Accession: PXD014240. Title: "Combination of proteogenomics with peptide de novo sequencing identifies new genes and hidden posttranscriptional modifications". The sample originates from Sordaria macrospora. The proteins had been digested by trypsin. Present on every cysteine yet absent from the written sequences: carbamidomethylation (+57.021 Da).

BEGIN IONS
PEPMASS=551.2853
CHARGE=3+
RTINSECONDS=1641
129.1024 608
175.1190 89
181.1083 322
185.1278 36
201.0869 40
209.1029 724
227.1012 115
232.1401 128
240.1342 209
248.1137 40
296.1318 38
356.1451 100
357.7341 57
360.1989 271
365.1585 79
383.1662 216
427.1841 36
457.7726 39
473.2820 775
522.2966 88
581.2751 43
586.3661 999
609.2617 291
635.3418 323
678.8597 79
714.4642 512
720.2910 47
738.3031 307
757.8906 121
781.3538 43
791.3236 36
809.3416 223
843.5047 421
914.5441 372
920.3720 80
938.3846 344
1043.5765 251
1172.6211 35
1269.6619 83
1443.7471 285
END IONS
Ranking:
  HASSPEEAEKLLQGR - 99%
Molecular formula: C69H114N22O25
Calculated monoisotopic mass: 1650.8325 Da
Explained intensity: 89%
Backbone bonds with an ion: 14 of 14
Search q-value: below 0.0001
Species: Sordaria macrospora
Stretches of unproven order: none
Ions assigned: 175.1190 y1; 232.1401 y2; 360.1989 y3; 473.2820 y4; 586.3661 y5; 714.4642 y6; 357.7341 y6^2+; 843.5047 y7; 914.5441 y8; 457.7726 y8^2+; 1043.5765 y9; 522.2966 y9^2+; 1172.6211 y10; 635.3418 y11^2+; 678.8597 y12^2+; 1443.7471 y13; 757.8906 y14^2+; 209.1029 b2; 296.1318 b3; 383.1662 b4; 609.2617 b6; 738.3031 b7; 809.3416 b8; 938.3846 b9; 365.1585 b4-18; 720.2910 b7-18; 791.3236 b8-18; 920.3720 b9-18; 581.2751 b11-18^2+; 181.1083 a2; 201.0869 internal EA; 227.1012 internal PE; 356.1451 internal PEE; 427.1841 internal PEEA